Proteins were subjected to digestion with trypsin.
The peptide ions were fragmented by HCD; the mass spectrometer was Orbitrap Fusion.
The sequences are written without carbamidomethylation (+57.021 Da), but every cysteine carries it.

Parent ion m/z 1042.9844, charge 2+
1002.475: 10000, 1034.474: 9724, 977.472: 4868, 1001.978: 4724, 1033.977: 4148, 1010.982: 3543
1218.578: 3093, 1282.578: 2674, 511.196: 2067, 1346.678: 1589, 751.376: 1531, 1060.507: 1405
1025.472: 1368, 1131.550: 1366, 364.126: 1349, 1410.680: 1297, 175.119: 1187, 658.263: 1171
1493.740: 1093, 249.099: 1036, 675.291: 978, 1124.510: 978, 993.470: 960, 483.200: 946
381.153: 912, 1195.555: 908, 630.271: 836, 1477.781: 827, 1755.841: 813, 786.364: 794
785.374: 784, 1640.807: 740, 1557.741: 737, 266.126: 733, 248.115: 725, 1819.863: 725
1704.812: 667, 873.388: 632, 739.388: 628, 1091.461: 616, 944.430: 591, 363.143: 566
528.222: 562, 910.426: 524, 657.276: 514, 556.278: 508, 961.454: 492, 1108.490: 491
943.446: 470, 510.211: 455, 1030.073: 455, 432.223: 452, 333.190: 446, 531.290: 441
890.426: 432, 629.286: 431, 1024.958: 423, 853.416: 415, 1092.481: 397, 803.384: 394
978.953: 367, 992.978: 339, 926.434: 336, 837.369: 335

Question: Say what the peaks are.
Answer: 175.119 -> y_1, 432.223 -> y_3, 531.290 -> y_4, 751.376 -> y_6, 977.472 -> y_8, 1124.510 -> y_9, 1195.555 -> y_10, 1282.578 -> y_11, 1410.680 -> y_12, 1557.741 -> y_13, 1704.812 -> y_14, 910.426 -> y_15^2+, 978.953 -> y_16^2+, 266.126 -> b_2, 381.153 -> b_3, 528.222 -> b_4, 675.291 -> b_5, 803.384 -> b_6, 890.426 -> b_7, 961.454 -> b_8, 1108.490 -> b_9, 1060.507 -> y_9-CH4SO, 1131.550 -> y_10-CH4SO, 1218.578 -> y_11-CH4SO, 1346.678 -> y_12-CH4SO, 1493.740 -> y_13-CH4SO, 1640.807 -> y_14-CH4SO, 1755.841 -> y_15-CH4SO, 248.115 -> b_2-H2O, 249.099 -> b_2-NH3, 363.143 -> b_3-H2O, 364.126 -> b_3-NH3, 510.211 -> b_4-H2O, 511.196 -> b_4-NH3, 657.276 -> b_5-H2O, 658.263 -> b_5-NH3, 785.374 -> b_6-H2O, 786.364 -> b_6-NH3, 873.388 -> b_7-NH3, 943.446 -> b_8-H2O, 944.430 -> b_8-NH3, 1091.461 -> b_9-NH3, 1010.982 -> p-CH4SO^2+, 1033.977 -> p-H2O^2+, 1034.474 -> p-NH3^2+

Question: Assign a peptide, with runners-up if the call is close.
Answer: QHDFFKSAM(ox)PEGYVQER
Assignment confidence: 99%
Competing matches: none found

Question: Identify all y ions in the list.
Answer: y1, y3, y4, y6, y8, y9, y10, y11, y12, y13, y14, y15 and y16.

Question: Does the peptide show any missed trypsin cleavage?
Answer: Yes, 1; the enzyme did not cut after K6.